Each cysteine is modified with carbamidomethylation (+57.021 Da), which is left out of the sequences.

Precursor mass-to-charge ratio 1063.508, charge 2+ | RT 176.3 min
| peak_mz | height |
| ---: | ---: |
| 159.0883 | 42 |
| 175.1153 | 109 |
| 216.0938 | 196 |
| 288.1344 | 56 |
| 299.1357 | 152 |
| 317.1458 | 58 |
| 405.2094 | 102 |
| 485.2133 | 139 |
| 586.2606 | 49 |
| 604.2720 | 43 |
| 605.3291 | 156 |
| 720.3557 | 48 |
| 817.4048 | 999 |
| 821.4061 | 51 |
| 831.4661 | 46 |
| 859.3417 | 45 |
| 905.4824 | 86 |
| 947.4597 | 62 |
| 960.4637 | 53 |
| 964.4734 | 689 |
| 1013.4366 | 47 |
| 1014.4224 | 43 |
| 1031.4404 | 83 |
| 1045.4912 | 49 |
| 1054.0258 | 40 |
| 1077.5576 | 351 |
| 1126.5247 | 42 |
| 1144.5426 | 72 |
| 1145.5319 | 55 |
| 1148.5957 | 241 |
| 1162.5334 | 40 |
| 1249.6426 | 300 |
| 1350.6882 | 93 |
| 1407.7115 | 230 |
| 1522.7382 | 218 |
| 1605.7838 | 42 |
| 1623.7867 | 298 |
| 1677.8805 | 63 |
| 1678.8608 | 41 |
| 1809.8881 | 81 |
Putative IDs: {"NTTWTDGTTALFPDTVTER": 0.99}
Mods: none; Elemental formula: C92H140N24O34; Calculated mass: 2124.9964 Da; Matched intensity: 78%; Bond coverage: 13 of 18; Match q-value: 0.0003; Observed mass: 2125.001 Da; Residues whose order the peaks leave open: N1-T3, T15-V16, T17-R19
Ions assigned: internal-TW (288.1344), b3-H2O (299.1357), b3 (317.1458), y3 (405.2094), b4-H2O (485.2133), b5-H2O (586.2606), b5 (604.2720), y5 (605.3291), y6 (720.3557), y7 (817.4048), y8 (964.4734), b10-H2O (1031.4404), y9 (1077.5576), y10 (1148.5957), b11 (1162.5334), y11 (1249.6426), y12 (1350.6882), y13 (1407.7115), y14 (1522.7382), y15-H2O (1605.7838), y15 (1623.7867)

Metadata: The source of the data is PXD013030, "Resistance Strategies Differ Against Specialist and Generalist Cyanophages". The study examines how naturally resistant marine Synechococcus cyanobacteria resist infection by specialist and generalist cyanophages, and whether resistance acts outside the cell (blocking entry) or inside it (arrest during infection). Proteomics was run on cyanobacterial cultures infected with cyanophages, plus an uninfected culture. Peptides were generated by digestion with trypsin. Instrument and fragmentation method: Q Exactive, HCD.